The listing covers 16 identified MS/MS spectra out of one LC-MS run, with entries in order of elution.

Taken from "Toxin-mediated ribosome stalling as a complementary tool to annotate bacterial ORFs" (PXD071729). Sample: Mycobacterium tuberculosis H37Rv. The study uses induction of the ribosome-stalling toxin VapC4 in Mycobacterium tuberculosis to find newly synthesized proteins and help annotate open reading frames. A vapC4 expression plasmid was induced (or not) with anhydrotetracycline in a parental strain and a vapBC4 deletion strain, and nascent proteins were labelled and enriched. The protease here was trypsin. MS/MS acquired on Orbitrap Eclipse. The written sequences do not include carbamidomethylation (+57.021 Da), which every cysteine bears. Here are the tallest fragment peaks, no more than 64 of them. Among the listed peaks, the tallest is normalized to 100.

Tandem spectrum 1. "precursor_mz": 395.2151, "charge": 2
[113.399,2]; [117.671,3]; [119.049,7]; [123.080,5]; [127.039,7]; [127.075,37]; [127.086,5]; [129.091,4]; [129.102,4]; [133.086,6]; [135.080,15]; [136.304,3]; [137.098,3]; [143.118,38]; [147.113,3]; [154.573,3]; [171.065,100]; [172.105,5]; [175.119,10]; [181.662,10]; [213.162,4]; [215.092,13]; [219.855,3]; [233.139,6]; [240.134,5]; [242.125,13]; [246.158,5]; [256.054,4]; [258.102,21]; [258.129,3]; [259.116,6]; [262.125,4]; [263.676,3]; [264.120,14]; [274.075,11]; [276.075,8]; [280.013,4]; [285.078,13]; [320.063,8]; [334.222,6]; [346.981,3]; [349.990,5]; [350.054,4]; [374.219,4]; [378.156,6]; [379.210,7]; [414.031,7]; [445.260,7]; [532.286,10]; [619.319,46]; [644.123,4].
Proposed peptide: AVSSAQAR 99%
Theoretical neutral mass: 788.4141 Da; Precursor mass error: +2.0 ppm; Cleavages seen: 6 of 7; Order taken from the database: A1-V2
Peak annotations: a2 at 143.118, y1 at 175.119, b3-H2O at 240.134, y2 at 246.158, y5-NH3²⁺ at 258.129, y3 at 374.219, y4 at 445.260, y5 at 532.286, y6 at 619.319

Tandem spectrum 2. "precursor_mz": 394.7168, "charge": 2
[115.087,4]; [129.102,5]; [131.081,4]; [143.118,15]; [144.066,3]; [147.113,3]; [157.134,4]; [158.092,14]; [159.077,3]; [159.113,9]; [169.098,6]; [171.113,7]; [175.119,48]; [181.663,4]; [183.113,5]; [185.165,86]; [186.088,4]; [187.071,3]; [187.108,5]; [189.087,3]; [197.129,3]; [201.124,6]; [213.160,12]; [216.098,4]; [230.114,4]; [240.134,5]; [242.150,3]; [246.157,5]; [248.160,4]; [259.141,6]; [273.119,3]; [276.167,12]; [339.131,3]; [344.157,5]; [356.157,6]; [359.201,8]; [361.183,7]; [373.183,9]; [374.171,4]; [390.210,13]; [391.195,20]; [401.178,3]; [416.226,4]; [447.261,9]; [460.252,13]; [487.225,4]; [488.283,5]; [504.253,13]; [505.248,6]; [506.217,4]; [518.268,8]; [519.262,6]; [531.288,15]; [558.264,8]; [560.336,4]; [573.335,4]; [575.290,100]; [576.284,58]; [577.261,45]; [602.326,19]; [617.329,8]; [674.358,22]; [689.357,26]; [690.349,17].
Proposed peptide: VSAAVADR 99%
Theoretical neutral mass: 787.4188 Da; Precursor mass error: +0.3 ppm; Cleavages seen: 6 of 7; Order taken from the database: A6-D7
Peak annotations: y1-NH3 at 158.092, a2 at 159.113, b2-H2O at 169.098, y1 at 175.119, b2 at 187.108, internal SAA at 230.114, b3-H2O at 240.134, internal AAV at 242.150, y2-NH3 at 273.119, y3-NH3 at 344.157, y3 at 361.183, y4 at 460.252, y5 at 531.288, y6 at 602.326, y7 at 689.357
Probable second peptide in the scan: LVANNTR (2+, m/z 394.22): b2 at 213.160, y2 at 276.167, y3 at 390.210, y4 at 504.253, y5 at 575.290, y6 at 674.358

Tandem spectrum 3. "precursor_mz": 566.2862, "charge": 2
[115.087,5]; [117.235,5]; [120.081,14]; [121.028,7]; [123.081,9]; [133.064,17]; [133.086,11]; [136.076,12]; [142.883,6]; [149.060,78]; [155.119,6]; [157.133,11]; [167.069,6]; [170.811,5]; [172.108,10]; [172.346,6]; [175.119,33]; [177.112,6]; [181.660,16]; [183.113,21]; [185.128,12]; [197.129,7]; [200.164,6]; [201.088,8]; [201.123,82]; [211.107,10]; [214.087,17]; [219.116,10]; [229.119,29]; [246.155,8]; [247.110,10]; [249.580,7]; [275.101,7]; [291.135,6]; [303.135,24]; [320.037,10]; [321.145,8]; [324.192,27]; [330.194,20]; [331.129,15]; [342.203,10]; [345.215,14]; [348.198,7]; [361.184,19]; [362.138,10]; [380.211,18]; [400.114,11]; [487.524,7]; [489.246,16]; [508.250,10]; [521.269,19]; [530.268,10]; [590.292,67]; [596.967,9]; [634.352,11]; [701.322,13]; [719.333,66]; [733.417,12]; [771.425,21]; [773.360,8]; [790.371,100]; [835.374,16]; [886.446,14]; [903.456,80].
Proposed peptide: EVLAETQADR 99%
Theoretical neutral mass: 1130.5568 Da; Precursor mass error: +1.0 ppm; Cleavages seen: 7 of 9; Order taken from the database: E1-V2, A8-D9
Peak annotations: internal LA-CO at 157.133, y1 at 175.119, internal LA at 185.128, internal AE at 201.088, a2 at 201.123, b2-H2O at 211.107, b2 at 229.119, b3-H2O at 324.192, b3 at 342.203, y3 at 361.184, y4 at 489.246, y5 at 590.292, y6-H2O at 701.322, y6 at 719.333, y7 at 790.371, y8 at 903.456

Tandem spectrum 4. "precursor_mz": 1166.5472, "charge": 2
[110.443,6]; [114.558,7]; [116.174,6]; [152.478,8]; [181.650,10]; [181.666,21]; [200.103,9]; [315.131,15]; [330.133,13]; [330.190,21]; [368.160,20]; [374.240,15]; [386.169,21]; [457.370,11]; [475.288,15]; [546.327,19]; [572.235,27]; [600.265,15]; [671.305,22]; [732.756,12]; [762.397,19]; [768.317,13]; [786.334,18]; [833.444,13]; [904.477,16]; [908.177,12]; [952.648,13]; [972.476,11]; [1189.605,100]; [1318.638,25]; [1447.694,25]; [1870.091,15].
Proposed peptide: AAGADADVDVEEPSTAASEATGVAK 99%
Theoretical neutral mass: 2331.0714 Da; Precursor mass error: +3.6 ppm; Cleavages seen: 14 of 24; Order taken from the database: A1-G3, A4-D5, A6-D7, P13-T15, S18-E19, G22-K25
Peak annotations: b3 at 200.103, internal AGAD at 315.131, internal DVD at 330.133, b5-H2O at 368.160, y4 at 374.240, b5 at 386.169, y5 at 475.288, y6 at 546.327, b7 at 572.235, b8 at 671.305, y8 at 762.397, b9-H2O at 768.317, b9 at 786.334, y9 at 833.444, y10 at 904.477, y13 at 1189.605, y14 at 1318.638, y15 at 1447.694

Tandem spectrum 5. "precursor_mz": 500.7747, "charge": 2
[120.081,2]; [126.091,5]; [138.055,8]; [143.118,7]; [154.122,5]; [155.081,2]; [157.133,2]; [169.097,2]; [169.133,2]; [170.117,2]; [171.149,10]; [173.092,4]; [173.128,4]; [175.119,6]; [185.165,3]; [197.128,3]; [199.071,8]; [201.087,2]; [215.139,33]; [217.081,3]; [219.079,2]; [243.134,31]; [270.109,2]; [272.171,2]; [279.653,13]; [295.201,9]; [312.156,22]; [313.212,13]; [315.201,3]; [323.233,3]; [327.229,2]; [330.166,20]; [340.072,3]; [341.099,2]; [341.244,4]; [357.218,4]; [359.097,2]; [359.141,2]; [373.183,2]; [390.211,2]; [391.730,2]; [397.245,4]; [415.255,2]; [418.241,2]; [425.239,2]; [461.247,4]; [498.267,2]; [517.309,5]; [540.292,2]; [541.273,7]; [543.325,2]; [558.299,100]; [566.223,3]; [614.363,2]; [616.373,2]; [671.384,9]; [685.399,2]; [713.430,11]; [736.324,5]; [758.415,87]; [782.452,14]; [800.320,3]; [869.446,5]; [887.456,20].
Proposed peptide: IESLPASQR 99%
Theoretical neutral mass: 999.5349 Da; Precursor mass error: -0.1 ppm; Cleavages seen: 7 of 8; Order taken from the database: S7-Q8
Peak annotations: internal PA at 169.097, y1 at 175.119, internal ES-H2O at 199.071, a2 at 215.139, internal ES at 217.081, b2 at 243.134, y5²⁺ at 279.653, b3-H2O at 312.156, b3 at 330.166, y3-NH3 at 373.183, y3 at 390.211, b4-H2O at 425.239, y4 at 461.247, y5-NH3 at 541.273, y5 at 558.299, y6 at 671.384, y7 at 758.415, y8-H2O at 869.446, y8 at 887.456

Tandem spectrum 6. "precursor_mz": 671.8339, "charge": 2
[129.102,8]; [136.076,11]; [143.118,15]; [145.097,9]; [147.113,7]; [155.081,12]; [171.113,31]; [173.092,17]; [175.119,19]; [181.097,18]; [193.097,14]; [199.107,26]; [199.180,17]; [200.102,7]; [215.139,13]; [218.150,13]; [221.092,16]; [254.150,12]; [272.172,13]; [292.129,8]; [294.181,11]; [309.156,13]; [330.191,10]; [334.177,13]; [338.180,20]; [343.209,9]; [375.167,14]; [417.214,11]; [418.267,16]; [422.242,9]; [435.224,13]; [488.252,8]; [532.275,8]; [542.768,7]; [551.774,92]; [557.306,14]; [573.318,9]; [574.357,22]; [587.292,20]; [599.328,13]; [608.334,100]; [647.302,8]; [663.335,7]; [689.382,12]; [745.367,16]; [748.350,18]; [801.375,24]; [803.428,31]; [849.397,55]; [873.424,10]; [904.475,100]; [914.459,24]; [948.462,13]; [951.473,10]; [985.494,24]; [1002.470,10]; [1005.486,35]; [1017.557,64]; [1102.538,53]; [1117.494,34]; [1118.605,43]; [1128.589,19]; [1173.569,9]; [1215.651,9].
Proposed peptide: SAAQAIEDGVEPR 90%
Theoretical neutral mass: 1341.6525 Da; Precursor mass error: +0.6 ppm; Cleavages seen: 6 of 12; Order taken from the database: S1-Q4, E7-D8, G9-E11
Peak annotations: y1 at 175.119, y2 at 272.172, y5 at 557.306, y7 at 801.375, y8 at 914.459, y9 at 985.494
Probable second peptide in the scan: IIDEQGDVMPAR (2+, m/z 672.34): y3 at 343.209, y5 at 573.318, y7 at 745.367, y8 at 873.424, y9 at 1002.470, y10 at 1117.494

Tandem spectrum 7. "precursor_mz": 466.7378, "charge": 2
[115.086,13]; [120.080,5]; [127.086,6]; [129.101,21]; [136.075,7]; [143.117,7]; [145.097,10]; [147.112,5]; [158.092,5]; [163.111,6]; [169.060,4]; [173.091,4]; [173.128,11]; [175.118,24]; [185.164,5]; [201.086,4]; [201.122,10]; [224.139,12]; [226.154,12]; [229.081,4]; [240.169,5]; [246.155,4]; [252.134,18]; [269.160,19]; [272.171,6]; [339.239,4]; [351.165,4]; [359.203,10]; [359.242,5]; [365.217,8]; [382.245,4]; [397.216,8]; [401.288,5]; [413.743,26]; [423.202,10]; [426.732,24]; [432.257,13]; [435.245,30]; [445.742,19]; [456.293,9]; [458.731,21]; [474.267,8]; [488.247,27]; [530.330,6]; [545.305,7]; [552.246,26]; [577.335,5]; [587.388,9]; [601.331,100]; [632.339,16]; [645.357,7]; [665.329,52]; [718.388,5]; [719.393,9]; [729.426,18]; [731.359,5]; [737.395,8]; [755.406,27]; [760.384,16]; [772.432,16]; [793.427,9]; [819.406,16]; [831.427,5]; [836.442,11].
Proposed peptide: TADDLLER 90%
Theoretical neutral mass: 931.4611 Da; Precursor mass error: -0.0 ppm; Cleavages seen: 5 of 7; Order taken from the database: L5-E7
Peak annotations: a2 at 145.097, y1-NH3 at 158.092, b2 at 173.091, y1 at 175.118, y4 at 530.330, y5 at 645.357, y6 at 760.384, y7 at 831.427
Probable second peptide in the scan: EGLSADLAR (2+, m/z 466.25): y2 at 246.155, y3 at 359.242, y4 at 474.267, y5 at 545.305, y6 at 632.339

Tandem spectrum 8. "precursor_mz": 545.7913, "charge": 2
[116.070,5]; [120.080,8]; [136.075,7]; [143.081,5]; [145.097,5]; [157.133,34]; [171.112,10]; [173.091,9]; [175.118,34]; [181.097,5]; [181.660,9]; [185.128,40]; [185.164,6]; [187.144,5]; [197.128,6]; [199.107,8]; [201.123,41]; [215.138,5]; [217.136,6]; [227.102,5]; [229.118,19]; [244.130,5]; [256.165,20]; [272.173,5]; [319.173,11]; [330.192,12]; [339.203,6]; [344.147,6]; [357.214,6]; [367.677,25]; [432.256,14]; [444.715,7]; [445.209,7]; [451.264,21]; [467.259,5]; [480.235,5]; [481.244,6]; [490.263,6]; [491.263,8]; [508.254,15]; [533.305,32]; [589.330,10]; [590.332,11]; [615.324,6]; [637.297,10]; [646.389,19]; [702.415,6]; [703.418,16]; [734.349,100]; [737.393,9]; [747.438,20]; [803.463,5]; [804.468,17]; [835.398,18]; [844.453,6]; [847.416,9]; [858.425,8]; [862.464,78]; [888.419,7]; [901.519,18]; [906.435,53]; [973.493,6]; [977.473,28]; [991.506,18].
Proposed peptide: VEDTLTLGSR 99%
Theoretical neutral mass: 1089.5666 Da; Precursor mass error: +1.3 ppm; Cleavages seen: 8 of 9; Order taken from the database: G8-S9
Peak annotations: y1 at 175.118, a2 at 201.123, b2 at 229.118, y3 at 319.173, b3 at 344.147, y4 at 432.256, y5 at 533.305, y6 at 646.389, y7 at 747.438, y8-H2O at 844.453, y8 at 862.464, y9-H2O at 973.493, y9 at 991.506
Probable second peptide in the scan: IAATPEFADR (2+, m/z 545.78): b2 at 185.128, b3 at 256.165, b4 at 357.214, y4 at 508.254, y5 at 637.297, y6 at 734.349, y7 at 835.398, y8 at 906.435, y9 at 977.473

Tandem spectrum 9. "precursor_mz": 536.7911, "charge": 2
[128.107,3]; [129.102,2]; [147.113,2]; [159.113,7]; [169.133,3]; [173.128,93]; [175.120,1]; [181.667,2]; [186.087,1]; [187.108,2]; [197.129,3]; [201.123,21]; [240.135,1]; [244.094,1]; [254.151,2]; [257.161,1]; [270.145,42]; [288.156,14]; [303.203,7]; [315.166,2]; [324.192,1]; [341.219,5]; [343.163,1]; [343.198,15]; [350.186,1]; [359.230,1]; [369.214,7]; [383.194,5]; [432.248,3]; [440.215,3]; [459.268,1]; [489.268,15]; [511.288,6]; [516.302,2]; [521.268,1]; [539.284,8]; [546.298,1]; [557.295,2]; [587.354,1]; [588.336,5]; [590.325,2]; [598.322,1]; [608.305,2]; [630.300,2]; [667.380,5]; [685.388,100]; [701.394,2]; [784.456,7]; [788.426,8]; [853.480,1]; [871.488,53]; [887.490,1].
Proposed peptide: GGAVSNALIDR 90%
Theoretical neutral mass: 1071.5673 Da; Precursor mass error: +0.3 ppm; Cleavages seen: 5 of 10; Order taken from the database: G1-A3, A7-D10
Peak annotations: y1 at 175.120, b3 at 186.087, y5 at 587.354, y6 at 701.394, y7 at 788.426, y8 at 887.490
Probable second peptide in the scan: SISVPVGEGVK (2+, m/z 536.31): y1 at 147.113, b2 at 201.123, b3 at 288.156, y3 at 303.203, y4 at 432.248, y5 at 489.268, y6 at 588.336, y7 at 685.388, y8 at 784.456, y9 at 871.488

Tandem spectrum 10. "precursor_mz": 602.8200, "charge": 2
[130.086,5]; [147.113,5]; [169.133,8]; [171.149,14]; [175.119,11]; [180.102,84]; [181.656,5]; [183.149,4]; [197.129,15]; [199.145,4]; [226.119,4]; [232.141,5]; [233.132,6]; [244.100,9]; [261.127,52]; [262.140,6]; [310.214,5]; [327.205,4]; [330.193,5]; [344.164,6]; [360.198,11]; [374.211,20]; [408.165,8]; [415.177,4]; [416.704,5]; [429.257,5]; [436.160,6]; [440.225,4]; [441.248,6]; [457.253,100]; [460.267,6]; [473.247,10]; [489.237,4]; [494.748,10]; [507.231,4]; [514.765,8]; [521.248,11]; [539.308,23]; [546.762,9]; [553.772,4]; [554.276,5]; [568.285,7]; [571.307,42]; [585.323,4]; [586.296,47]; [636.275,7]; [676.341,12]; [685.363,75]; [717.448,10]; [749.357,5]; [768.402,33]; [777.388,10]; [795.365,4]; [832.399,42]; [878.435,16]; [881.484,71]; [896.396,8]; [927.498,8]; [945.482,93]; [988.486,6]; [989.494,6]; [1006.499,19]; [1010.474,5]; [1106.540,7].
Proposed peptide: VVQTTSEVWR 90%
Theoretical neutral mass: 1203.6248 Da; Precursor mass error: +0.5 ppm; Cleavages seen: 6 of 9; Order taken from the database: S6-E7, V8-W9
Peak annotations: a2 at 171.149, y1 at 175.119, b2 at 199.145, b3 at 327.205, y3 at 460.267, y8-H2O²⁺ at 494.748, y4-H2O at 571.307, y5 at 676.341, y6 at 777.388, y7 at 878.435, y8-H2O at 988.486, y8-H2O M+1 at 989.494, y8 at 1006.499
Probable second peptide in the scan: LM[Oxidation]LM[Oxidation]VEPGAGR (2+, m/z 603.30): y2 at 232.141, b2 at 261.127, y4 at 360.198, b3 at 374.211, y5 at 457.253, b4 at 521.248, y6 at 586.296, y7 at 685.363, b6 at 749.357, y8 at 832.399, y9 at 945.482

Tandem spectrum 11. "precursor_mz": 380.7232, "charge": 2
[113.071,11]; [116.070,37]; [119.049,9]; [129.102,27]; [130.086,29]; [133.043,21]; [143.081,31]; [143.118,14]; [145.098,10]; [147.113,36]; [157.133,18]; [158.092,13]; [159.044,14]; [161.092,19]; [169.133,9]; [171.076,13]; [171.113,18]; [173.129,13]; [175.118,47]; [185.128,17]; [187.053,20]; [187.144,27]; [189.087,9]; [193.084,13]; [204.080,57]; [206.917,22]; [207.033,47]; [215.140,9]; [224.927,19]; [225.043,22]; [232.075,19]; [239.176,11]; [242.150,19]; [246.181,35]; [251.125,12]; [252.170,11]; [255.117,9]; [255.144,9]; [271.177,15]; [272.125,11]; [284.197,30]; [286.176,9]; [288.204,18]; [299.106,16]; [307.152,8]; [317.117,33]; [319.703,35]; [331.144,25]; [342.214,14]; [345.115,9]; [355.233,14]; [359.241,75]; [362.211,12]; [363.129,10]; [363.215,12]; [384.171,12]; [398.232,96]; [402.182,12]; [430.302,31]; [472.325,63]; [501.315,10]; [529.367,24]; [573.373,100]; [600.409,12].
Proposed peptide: CAVALVK 99%
Theoretical neutral mass: 759.4313 Da; Precursor mass error: +0.7 ppm; Cleavages seen: 6 of 6; Order taken from the database: none
Peak annotations: y1-H2O at 129.102, y1-NH3 at 130.086, a1 at 133.043, y1 at 147.113, a2 at 204.080, b2 at 232.075, internal AVA at 242.150, y2 at 246.181, internal VAL at 284.197, b3 at 331.144, internal AVAL at 355.233, b4-H2O at 384.171, b4 at 402.182, y4 at 430.302, y5 at 529.367, y6 at 600.409

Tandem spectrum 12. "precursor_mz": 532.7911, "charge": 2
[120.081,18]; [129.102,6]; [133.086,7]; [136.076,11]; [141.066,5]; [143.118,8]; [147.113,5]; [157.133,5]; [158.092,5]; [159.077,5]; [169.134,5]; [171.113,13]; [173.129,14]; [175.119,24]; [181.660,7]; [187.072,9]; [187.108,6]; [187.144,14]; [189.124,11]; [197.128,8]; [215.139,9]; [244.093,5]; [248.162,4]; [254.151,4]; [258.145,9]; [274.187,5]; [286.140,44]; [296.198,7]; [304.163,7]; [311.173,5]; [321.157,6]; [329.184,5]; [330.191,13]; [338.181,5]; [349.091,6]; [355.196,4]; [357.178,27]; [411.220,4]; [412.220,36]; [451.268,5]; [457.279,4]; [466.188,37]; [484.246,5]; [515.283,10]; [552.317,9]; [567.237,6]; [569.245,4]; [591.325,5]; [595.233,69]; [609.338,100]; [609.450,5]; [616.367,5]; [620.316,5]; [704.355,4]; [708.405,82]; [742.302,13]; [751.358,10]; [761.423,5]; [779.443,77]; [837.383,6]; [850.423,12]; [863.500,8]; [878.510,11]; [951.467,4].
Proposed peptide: ADVAVGTLYR 99%
Theoretical neutral mass: 1063.5662 Da; Precursor mass error: +1.3 ppm; Cleavages seen: 8 of 9; Order taken from the database: A1-D2
Peak annotations: imm Y at 136.076, internal VA-CO at 143.118, y1-NH3 at 158.092, a2 at 159.077, internal VA at 171.113, y1 at 175.119, b2 at 187.072, a3 at 258.145, b3 at 286.140, y2-NH3 at 321.157, a4 at 329.184, y2 at 338.181, b4 at 357.178, y3 at 451.268, y4 at 552.317, y5-H2O at 591.325, y5 at 609.338, y6 at 708.405, y7 at 779.443, y8 at 878.510
Probable second peptide in the scan: LTVMAHPPAAG (2+, m/z 532.78): b2 at 215.139, y5 at 412.220, y7 at 620.316, y8 at 751.358, y9 at 850.423, y10 at 951.467

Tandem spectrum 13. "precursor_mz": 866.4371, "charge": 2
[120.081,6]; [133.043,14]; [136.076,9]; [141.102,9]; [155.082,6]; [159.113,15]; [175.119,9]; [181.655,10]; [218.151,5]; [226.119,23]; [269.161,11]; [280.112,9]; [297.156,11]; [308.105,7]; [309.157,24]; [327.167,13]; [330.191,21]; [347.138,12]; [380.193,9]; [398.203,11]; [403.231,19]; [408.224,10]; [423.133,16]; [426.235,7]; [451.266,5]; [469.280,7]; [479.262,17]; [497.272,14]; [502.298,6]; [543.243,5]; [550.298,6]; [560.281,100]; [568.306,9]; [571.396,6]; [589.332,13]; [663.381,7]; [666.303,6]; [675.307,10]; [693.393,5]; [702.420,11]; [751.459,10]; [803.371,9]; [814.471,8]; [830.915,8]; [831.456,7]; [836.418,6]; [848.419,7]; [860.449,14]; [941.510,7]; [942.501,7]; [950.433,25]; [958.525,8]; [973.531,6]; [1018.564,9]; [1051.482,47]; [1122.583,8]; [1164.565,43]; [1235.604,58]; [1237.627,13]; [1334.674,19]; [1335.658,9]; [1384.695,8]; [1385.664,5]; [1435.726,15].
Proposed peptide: APGATVALTFQDPSGGSR 99%
Theoretical neutral mass: 1730.8588 Da; Precursor mass error: +0.5 ppm; Cleavages seen: 12 of 17; Order taken from the database: P2-G3, P13-S17
Peak annotations: imm F at 120.081, a2 at 141.102, internal PG at 155.082, y1 at 175.119, b3 at 226.119, a4 at 269.161, b4 at 297.156, internal PGAT at 327.167, b5-H2O at 380.193, b5 at 398.203, internal PGATV at 426.235, a6 at 469.280, b6-H2O at 479.262, b6 at 497.272, b7-H2O at 550.298, y6 at 560.281, b7 at 568.306, b8-H2O at 663.381, y7 at 675.307, y8 at 803.371, y17²⁺ at 830.915, y9 at 950.433, y10 at 1051.482, y11 at 1164.565, y12 at 1235.604, y13 at 1334.674, y14 at 1435.726
Probable second peptide in the scan: SVCFDYQQLSVGQAK (2+, m/z 865.41): y2 at 218.151, b3 at 347.138, y4 at 403.231, y5 at 502.298, y6 at 589.332, y7 at 702.420

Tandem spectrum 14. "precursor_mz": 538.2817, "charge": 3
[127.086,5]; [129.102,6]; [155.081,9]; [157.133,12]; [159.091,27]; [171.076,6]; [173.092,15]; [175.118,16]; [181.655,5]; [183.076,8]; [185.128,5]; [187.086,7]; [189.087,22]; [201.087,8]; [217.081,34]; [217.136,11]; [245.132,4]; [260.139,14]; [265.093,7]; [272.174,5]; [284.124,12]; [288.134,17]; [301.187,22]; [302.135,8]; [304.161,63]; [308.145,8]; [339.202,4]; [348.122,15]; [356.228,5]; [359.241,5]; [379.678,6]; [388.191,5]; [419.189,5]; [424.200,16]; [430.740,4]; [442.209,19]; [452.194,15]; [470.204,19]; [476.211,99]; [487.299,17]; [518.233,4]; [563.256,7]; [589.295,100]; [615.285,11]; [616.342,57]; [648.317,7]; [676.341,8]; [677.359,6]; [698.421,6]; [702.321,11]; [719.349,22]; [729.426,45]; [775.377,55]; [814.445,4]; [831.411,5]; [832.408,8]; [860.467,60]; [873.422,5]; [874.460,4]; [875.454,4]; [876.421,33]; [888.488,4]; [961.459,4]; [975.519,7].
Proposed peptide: TAAILIGDGVSPGNDGR 90%
Theoretical neutral mass: 1611.8216 Da; Precursor mass error: +1.0 ppm; Cleavages seen: 5 of 16; Order taken from the database: T1-A2, A3-V10, G13-G16
Peak annotations: b2-H2O at 155.081, b2 at 173.092, y1 at 175.118, y6²⁺ at 308.145, b4-H2O at 339.202, y5 at 518.233, y6 at 615.285, y7 at 702.321
Probable second peptide in the scan: EATWLGDER (2+, m/z 538.75): b2 at 201.087, b3 at 302.135, y2 at 304.161, y3 at 419.189, y4 at 476.211, y5 at 589.295, y6 at 775.377, y7 at 876.421

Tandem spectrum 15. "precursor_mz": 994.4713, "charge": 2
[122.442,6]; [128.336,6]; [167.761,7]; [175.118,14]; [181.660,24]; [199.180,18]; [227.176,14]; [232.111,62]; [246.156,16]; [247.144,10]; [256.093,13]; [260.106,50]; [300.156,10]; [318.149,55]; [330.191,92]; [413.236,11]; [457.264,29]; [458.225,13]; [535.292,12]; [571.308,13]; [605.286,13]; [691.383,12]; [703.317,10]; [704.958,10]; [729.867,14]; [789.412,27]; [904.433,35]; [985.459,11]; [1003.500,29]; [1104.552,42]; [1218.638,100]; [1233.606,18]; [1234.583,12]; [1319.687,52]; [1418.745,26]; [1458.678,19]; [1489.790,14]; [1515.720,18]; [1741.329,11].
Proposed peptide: CVVNGPQETVDALTEEAR 99%
Theoretical neutral mass: 1986.9317 Da; Precursor mass error: -1.8 ppm; Cleavages seen: 11 of 17; Order taken from the database: C1-V2, V3-N4, P6-Q7, A12-L13, T14-E16
Peak annotations: y1 at 175.118, a2 at 232.111, y2 at 246.156, b2 at 260.106, internal DAL at 300.156, internal QETV at 458.225, y5 at 605.286, y13²⁺ at 729.867, y7 at 789.412, y8 at 904.433, b9 at 985.459, y9 at 1003.500, y10 at 1104.552, y11 at 1233.606, y13 at 1458.678, y14 at 1515.720

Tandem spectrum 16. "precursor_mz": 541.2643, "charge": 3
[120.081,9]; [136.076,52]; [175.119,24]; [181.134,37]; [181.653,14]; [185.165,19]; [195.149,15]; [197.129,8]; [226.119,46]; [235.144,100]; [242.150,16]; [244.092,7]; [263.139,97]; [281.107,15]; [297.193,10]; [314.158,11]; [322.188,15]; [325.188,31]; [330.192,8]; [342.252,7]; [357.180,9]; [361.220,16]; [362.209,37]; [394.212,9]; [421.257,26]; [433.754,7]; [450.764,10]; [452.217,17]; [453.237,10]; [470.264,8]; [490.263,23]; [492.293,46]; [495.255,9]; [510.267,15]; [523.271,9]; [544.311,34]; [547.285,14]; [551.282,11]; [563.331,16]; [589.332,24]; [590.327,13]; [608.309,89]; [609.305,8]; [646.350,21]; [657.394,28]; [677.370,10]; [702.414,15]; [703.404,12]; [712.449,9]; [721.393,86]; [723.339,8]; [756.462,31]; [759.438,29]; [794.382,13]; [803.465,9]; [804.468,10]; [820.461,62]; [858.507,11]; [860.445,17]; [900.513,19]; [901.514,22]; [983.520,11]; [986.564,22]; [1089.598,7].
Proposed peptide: GALQQSMDNNAAVFR 90%
Theoretical neutral mass: 1620.7678 Da; Precursor mass error: +2.0 ppm; Cleavages seen: 7 of 14; Order taken from the database: G1-L3, Q4-N9
Peak annotations: imm F at 120.081, y1 at 175.119, b3 at 242.150, y2 at 322.188, y3 at 421.257, y4 at 492.293, y5 at 563.331, y6 at 677.370
Probable second peptide in the scan: VYVIGVGM[Oxidation]TK (2+, m/z 541.80): b2 at 263.139, b3 at 362.209, y4 at 452.217, y6 at 608.309, y7 at 721.393, y8 at 820.461, y9 at 983.520